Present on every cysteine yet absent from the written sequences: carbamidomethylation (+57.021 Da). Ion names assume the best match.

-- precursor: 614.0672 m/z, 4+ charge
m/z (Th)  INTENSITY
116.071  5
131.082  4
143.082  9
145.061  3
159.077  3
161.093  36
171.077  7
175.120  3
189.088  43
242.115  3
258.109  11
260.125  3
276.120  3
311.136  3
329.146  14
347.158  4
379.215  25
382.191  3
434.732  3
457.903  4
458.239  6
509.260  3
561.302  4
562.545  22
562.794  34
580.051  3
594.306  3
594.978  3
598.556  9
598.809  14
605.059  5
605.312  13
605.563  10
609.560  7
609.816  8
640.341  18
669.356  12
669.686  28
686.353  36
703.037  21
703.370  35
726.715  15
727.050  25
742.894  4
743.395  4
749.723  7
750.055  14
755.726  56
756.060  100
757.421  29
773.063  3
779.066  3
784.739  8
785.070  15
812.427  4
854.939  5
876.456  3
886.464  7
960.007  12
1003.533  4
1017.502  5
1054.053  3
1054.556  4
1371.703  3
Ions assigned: 175.120 is y1+, 561.302 is y4+, 757.421 is y6+, 379.215 is y6++, 886.464 is y7+, 1017.502 is y8+, 509.260 is y8++, 1371.703 is y12+, 686.353 is y12++, 457.903 is y12+++, 742.894 is y13++, 854.939 is y15++, 960.007 is y17++, 640.341 is y17+++, 1003.533 is y18++, 669.356 is y18+++, 1054.053 is y19++, 703.037 is y19+++, 726.715 is y20+++, 755.726 is y21+++, 784.739 is y22+++, 189.088 is b2+, 276.120 is b3+, 347.158 is b4+, 434.732 is y7-H2O++, 171.077 is b2-H2O+, 258.109 is b3-H2O+, 329.146 is b4-H2O+, 161.093 is a2+, 609.560 is precursor-H2O++++, 609.816 is precursor-NH3++++, 131.082 is internal-SA-CO, 145.061 is internal-GS, 159.077 is internal-SA, 242.115 is internal-PGS, 260.125 is internal-SAT, 458.239 is y12+++ M+1, 703.370 is y19+++ M+1, 727.050 is y20+++ M+1, 743.395 is y13++ M+1, 756.060 is y21+++ M+1, 785.070 is y22+++ M+1, 1054.556 is y19++ M+1
First choice: TSSATSPISHLPGSLMEPVEKER [99%]
Molecular formula: C104H173N29O37S | Error: +5.3 ppm | Taxon: Homo sapiens | Neutral mass: 2452.240 Da

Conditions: Source organism: Homo sapiens. Frag. method: HCD.